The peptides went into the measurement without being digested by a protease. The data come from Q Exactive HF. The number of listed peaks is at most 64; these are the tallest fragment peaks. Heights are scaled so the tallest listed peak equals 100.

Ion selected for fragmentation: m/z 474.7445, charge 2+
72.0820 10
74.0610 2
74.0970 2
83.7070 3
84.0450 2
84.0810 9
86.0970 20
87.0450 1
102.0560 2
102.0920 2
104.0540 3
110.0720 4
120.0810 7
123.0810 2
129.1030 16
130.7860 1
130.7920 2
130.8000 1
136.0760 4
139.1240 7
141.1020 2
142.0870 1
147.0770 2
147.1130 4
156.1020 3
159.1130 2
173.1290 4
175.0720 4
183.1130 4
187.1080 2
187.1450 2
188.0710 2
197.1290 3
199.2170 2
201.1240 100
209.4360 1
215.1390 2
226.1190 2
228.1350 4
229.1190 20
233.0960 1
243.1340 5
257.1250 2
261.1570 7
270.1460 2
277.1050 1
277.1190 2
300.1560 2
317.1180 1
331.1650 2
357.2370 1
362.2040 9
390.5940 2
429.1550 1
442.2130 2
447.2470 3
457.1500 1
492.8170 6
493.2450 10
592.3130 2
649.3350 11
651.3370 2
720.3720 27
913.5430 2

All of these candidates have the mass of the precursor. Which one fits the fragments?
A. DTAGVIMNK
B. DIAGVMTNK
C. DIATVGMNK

It is B, DIAGVMTNK. The b and y ions that match come to 2 for A, 9 for B and 6 for C.

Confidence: 99%
Identified fragments: 72.0820 [imm(V)] | 74.0610 [imm(T)] | 84.0810 [imm(K-NH3)] | 86.0970 [imm(L/I)] | 104.0540 [imm(M)] | 129.1030 [y1-H2O] | 147.1130 [y1] | 201.1240 [a2] | 228.1350 [AGV internal] | 229.1190 [b2] | 233.0960 [MT internal] | 261.1570 [y2] | 300.1560 [b3] | 362.2040 [y3] | 493.2450 [y4] | 592.3130 [y5] | 649.3350 [y6] | 720.3720 [y7]